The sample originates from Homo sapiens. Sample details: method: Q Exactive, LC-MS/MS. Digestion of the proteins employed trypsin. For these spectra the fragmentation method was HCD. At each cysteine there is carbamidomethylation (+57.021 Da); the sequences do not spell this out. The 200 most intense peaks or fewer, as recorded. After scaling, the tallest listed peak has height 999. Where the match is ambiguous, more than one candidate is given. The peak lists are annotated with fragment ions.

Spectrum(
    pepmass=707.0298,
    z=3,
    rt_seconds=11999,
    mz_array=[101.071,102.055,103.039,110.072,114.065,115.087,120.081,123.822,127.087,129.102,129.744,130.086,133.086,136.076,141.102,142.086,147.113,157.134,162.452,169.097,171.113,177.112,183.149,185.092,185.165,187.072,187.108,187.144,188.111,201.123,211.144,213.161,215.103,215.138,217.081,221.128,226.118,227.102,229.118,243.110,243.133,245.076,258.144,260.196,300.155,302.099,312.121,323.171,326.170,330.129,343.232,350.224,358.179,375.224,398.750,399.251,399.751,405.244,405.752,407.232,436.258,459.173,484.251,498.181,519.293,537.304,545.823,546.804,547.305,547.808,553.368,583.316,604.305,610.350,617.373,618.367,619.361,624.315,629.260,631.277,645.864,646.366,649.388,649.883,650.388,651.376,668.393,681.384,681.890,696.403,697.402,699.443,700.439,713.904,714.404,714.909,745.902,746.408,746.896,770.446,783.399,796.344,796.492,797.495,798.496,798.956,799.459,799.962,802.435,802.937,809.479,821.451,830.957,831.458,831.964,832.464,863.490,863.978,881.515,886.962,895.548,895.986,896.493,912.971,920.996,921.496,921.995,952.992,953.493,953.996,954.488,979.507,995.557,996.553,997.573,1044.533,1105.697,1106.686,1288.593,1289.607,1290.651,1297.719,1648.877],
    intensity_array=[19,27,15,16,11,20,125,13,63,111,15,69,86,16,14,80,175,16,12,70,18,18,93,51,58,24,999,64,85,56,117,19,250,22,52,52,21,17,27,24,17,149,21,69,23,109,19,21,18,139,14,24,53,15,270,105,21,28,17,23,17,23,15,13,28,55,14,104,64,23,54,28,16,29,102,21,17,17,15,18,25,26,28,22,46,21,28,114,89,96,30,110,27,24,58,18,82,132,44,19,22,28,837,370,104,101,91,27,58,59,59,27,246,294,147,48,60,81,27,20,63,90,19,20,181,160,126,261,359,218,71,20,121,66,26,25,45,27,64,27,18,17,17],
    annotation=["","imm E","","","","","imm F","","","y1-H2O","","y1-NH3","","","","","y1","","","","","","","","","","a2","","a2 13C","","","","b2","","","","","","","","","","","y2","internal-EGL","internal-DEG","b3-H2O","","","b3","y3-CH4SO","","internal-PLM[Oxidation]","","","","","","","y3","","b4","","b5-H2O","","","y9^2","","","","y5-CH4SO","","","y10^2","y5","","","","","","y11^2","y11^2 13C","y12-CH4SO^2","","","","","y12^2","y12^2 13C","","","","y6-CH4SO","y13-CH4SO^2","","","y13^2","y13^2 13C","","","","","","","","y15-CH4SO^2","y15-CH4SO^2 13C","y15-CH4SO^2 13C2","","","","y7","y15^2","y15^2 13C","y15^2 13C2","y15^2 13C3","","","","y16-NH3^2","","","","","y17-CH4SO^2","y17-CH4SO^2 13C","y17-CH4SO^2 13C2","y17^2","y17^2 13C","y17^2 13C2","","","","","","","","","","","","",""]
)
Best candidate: DVDEGLEAAERIGFPLM[Oxidation]IK, confident, 99%
Modified residues: oxidation on M17 | Monoisotopic mass: 2118.0667 Da | Precursor mass error: +0.4 ppm | Intensity explained: 50% | Organism: Homo sapiens | Order not fixed by the main ion series: D1-V2, G5-L6, R11-I12, G13-F14, P15-L16